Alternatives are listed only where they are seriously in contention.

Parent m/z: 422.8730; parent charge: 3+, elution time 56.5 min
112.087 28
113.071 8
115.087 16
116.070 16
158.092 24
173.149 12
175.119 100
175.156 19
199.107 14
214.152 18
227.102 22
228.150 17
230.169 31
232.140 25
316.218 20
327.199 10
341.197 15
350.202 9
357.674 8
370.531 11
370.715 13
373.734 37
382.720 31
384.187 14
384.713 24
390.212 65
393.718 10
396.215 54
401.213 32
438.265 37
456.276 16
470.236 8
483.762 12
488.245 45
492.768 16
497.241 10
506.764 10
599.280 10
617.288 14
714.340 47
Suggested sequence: (tmt)-S(ph)RPESPER, probability 99%
Modified residues: a TMT 6/10/11-plex tag on the N-terminus and phosphorylation on S1; Formula: C46[13C]4H85N15[15N]O20P; Precursor mass error: +0.3 ppm; Bond coverage: 5 of 7; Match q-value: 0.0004; From protein: Uncharacterized protein (CHLRE_05g243801v5, A0A2K3DSB2); Taxon: Chlamydomonas reinhardtii; Order not fixed by the main ion series: S1-R2, P6-E7
Explained peaks:
112.087 Imm-R-NH3
158.092 y1-NH3
175.119 y1
199.107 internal PE-CO
227.102 internal PE
228.150 b2-H3PO4^2
230.169 whole tag
341.197 b4-H3PO4^2
357.674 y6^2
384.187 y3-NH3
384.713 b5-H3PO4^2
390.212 p-H3PO4^3
401.213 y3
470.236 y4-H2O
488.245 y4
599.280 y5-H2O
617.288 y5
714.340 y6

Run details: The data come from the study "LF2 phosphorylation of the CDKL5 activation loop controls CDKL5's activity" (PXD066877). Origin (species): Chlamydomonas reinhardtii. The digest was prepared with trypsin. Note that fragmentation was by HCD.